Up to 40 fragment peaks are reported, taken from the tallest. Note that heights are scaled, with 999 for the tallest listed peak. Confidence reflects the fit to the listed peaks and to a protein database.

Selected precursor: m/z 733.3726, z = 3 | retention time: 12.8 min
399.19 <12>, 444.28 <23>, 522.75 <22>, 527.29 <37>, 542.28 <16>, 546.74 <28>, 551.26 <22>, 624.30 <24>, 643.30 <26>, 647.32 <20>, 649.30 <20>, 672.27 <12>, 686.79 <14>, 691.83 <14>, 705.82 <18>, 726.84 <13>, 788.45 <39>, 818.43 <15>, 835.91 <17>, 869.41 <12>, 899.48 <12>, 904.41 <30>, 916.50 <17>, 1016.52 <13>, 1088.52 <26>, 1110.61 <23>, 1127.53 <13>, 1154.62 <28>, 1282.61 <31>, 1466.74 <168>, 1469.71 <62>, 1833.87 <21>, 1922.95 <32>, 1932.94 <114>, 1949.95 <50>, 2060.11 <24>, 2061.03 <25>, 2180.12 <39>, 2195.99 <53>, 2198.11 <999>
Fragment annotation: 444.28 is y4 | 788.45 is y8 | 916.50 is y9 | 527.29 is y10++ | 1154.62 is y11 | 835.91 is y15++ | 1833.87 is y16 | 1932.94 is y17 | 2061.03 is y18 | 522.75 is b8++ | 1282.61 is b10 | 705.82 is b11++ | 899.48 is y9-NH3 | 1127.53 is b9-H2O | 869.41 is b15-NH3++
Possible identities:
* HKVYAC[Carbamidomethyl]E[Carbamidomethyl]VTHQGLSSPVTK | 70%
Precursor neutral mass: 2197.096 Da

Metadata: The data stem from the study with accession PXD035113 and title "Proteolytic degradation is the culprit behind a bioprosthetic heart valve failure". This sample is of Homo sapiens origin. The protease here was trypsin. The instrument used was maXis.